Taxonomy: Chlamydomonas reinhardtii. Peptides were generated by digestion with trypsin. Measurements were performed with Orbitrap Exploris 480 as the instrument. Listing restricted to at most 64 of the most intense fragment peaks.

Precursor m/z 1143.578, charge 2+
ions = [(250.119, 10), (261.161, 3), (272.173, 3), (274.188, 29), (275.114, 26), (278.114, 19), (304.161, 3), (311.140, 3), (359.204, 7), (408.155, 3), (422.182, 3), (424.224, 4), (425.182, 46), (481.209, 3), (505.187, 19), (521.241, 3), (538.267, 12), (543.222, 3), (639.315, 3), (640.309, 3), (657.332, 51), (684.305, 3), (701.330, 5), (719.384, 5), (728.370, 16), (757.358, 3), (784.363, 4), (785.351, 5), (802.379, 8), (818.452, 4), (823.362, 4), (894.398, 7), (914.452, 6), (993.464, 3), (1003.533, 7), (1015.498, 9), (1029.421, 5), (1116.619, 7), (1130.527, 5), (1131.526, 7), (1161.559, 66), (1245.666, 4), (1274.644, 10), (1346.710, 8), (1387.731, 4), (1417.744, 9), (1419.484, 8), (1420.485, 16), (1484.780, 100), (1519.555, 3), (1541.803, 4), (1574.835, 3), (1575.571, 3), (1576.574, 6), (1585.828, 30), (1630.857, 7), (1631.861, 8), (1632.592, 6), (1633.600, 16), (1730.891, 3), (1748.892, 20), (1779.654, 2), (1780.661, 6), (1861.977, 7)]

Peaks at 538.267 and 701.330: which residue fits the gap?
The residue matching the gap of 163.063 is tyrosine (Y), residue mass 163.063.

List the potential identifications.
NYFLYTPLLPAVATGTMEER
Confidence: 0.99

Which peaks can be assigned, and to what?
y2: 304.161
y7: 823.362
y8: 894.398
y9: 993.464
y11: 1161.559
y12: 1274.644
y13: 1387.731
y14: 1484.780
y15: 1585.828
y16: 1748.892
y17: 1861.977
b2: 278.114
b3: 425.182
b4: 538.267
b5: 701.330
b6: 802.379
y16-H2O: 1730.891
b3-NH3: 408.155
b4-NH3: 521.241
b5-NH3: 684.305
b6-H2O: 784.363
b6-NH3: 785.351
a2: 250.119
internal FL: 261.161
internal YF: 311.140
internal YFL: 424.224

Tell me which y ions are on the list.
y2, y7, y8, y9, y11, y12, y13, y14, y15, y16 and y17.

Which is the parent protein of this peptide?
NADH:ubiquinone reductase (non-electrogenic) (CHLRE_19g750547v5, A0A2K3CNE3), residues 113 to 132.